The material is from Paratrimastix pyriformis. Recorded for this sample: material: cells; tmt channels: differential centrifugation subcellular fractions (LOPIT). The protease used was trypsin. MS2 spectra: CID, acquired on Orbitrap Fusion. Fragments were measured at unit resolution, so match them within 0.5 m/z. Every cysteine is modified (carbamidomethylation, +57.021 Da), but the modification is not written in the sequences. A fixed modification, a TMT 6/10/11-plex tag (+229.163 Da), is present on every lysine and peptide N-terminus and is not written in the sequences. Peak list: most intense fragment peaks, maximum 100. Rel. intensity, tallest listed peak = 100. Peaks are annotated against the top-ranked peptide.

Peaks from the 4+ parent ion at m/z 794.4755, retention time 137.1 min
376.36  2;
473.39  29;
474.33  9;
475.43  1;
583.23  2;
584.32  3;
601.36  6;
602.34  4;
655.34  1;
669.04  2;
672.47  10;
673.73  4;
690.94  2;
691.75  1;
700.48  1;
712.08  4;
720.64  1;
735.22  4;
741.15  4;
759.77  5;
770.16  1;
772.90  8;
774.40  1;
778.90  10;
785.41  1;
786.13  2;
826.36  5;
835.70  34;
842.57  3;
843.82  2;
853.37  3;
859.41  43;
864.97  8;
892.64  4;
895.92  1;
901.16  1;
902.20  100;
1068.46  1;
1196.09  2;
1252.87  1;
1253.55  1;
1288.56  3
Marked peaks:
* 376.36 = y1 +K
* 473.39 = y2 +P
* 601.36 = y3 +Q
* 672.47 = y4 +A
* 842.57 = y6 +GI
* 700.48 = b4
* 759.77 = b9^2
* 778.90 = b16^3
* 584.32 = y3-NH3
* 892.64 = b6-H2O
* 474.33 = y2 M+1
Sequence: EVIELPIKHPELFESLGIAQPK
ID confidence: almost certain, 99%
Formula: C140[13C]12H247N30[15N]3O39 | Calculated monoisotopic mass: 3173.8673 Da | Precursor error: +1.8 ppm | Backbone bonds with an ion: 7 of 21 | Neutral mass: 3173.873 Da | Order not fixed by the main ion series: E1-E4, L5-H9, P10-L16, G17-I18